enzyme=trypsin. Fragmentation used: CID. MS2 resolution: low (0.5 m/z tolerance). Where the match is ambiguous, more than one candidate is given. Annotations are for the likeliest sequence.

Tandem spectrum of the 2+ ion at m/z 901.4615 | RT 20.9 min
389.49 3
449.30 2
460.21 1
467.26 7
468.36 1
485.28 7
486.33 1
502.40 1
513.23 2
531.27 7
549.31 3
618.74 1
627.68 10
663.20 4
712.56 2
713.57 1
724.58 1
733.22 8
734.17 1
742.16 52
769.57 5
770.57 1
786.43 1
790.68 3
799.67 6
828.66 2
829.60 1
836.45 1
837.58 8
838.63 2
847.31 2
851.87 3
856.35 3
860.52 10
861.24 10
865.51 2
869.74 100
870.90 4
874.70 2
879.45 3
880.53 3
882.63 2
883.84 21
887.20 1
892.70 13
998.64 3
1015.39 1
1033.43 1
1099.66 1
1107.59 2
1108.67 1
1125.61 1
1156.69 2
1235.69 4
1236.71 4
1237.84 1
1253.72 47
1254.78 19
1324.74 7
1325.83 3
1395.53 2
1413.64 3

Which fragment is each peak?
y_3 = 389.49; y_7 = 769.57; y_9 = 998.64; y_12 = 1253.72; y_12(2+) = 627.68; y_13 = 1324.74; y_13(2+) = 663.20; y_15(2+) = 742.16; y_16(2+) = 799.67; b_6 = 549.31; b_15 = 1413.64; y_4-NH3 = 485.28; y_8-H2O = 879.45; y_8-NH3 = 880.53; y_12-H2O = 1235.69; y_12-NH3 = 1236.71; y_15-H2O(2+) = 733.22; b_6-H2O = 531.27; precursor-H2O(2+) = 892.70; y_4-NH3 M+1 = 486.33; y_7 M+1 = 770.57; y_12-NH3 M+1 = 1237.84; y_12 M+1 = 1254.78; y_13 M+1 = 1325.83

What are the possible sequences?
#1 M[+15.9949]GDGTAPGTTQGPLINKK (confidence 99%)

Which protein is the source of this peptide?
Succinate-semialdehyde dehydrogenase, mitochondrial (CGI_10008392, K1PV02), residues 356 to 373; it is shared, with other genes numbering 3.

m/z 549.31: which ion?
The ion b_6 accounts for m/z 549.31: the first 6 residues (MGDGTA), charge 1+.

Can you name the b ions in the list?
b6 and b15.